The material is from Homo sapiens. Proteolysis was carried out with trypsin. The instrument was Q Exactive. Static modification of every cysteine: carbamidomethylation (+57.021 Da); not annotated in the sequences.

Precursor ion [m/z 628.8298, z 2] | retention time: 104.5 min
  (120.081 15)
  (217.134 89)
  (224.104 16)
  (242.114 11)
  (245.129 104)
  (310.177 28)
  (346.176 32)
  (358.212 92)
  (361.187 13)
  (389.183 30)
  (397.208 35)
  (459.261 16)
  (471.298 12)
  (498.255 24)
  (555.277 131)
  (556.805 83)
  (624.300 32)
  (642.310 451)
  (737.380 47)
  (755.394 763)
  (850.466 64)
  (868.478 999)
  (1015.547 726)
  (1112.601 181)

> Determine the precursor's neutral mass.
Mass (neutral) 1255.645 Da, computed as (m/z − 1.00728) × 2.

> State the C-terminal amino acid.
Lysine, written K.

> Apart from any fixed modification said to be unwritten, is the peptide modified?
Yes, the following: carbamylation on the N-terminus.

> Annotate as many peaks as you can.
| m/z | ion |
|---|---|
| 310.18 | y2 +YK |
| 397.21 | y3 +S |
| 498.26 | y4 +T |
| 555.28 | y5 +G |
| 642.31 | y6 +S |
| 755.39 | y7 +L |
| 868.48 | y8 +L |
| 1015.55 | y9 +F |
| 1112.60 | y10 +P |
| 556.81 | y10^2 |
| 242.11 | b2 +(carb)-TP |
| 389.18 | b3 +F |
| 624.30 | y6-H2O |
| 737.38 | y7-H2O |
| 850.47 | y8-H2O |
| 224.10 | b2-H2O |
| 361.19 | a3 |
| 217.13 | internal-PF-CO |
| 245.13 | internal-PF |
| 358.21 | internal-PFL |
| 471.30 | internal-PFLL |
| 120.08 | imm(F) |

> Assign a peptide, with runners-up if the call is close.
(carb)-TPFLLSGTSYK 0.90

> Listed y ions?
y2, y3, y4, y5, y6, y7, y8, y9 and y10.

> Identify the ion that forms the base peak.
Identity of m/z 868.478: y8 - the last 8 residues (LLSGTSYK), charge 1+.